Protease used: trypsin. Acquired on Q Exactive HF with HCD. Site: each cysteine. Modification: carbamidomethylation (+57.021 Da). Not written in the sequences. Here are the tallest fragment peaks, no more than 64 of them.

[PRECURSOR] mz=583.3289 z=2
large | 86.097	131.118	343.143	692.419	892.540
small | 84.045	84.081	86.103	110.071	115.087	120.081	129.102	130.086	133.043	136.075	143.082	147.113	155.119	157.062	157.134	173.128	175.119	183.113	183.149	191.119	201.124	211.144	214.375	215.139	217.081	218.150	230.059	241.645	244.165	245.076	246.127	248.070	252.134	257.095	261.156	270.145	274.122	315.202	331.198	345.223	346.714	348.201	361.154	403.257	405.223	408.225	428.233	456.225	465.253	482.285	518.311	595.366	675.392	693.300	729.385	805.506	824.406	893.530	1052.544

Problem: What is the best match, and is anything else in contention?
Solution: LCSIPIHGIR
Reliability: 99%
Could also be: n/a

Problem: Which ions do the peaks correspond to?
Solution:
175.12	y1
345.22	y3
482.29	y4
595.37	y5
692.42	y6
346.71	y6++
805.51	y7
403.26	y7++
892.54	y8
274.12	b2
361.15	b3
465.25	y4-NH3
675.39	y6-NH3
343.14	b3-H2O
456.23	b4-H2O
246.13	a2
173.13	int. SI-CO
183.11	int. SI-H2O
183.15	int. IP-CO
201.12	int. SI
211.14	int. IP
230.06	int. CS-H2O
248.07	int. CS
348.20	int. PIH
405.22	int. PIHG
518.31	int. PIHGI
86.10	imm L/I
110.07	imm H
133.04	imm C(cam)

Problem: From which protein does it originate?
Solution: Inositol monophosphatase 1 (Impa1, O55023, Mus musculus), residues 182 to 191.

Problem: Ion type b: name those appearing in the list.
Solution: b2 and b3.

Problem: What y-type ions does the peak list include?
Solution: y1, y3, y4, y5, y6, y7 and y8.

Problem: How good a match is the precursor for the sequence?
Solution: By calculation the m/z is 583.3292, which means an error of -0.4 ppm.